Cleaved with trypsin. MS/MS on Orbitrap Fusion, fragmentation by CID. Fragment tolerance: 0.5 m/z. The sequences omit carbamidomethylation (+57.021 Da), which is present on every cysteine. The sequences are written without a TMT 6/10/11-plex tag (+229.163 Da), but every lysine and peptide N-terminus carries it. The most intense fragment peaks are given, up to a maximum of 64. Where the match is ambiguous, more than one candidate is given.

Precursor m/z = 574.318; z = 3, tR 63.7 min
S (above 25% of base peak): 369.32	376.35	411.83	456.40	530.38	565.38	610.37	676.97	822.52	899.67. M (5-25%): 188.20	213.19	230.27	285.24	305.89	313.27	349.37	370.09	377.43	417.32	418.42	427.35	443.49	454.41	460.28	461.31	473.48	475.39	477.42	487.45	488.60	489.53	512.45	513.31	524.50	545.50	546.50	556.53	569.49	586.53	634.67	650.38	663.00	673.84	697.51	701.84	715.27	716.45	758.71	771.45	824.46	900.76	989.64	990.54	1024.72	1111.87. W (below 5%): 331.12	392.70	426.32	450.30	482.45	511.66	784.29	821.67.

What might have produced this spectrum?
ILIQSDPDPGSPPR
Chance of being right: 99%
Other contenders: n/a

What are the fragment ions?
369.32: y3, 610.37: y6, 305.89: y6^2, 822.52: y8, 411.83: y8^2, 569.49: b3, 697.51: b4, 349.37: b4^2, 899.67: b6, 556.53: b8^2, 676.97: b11^2, 460.28: y9-18^2, 456.40: b2 or y4, 900.76: b6 iso1

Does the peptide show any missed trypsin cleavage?
Missed sites: 0.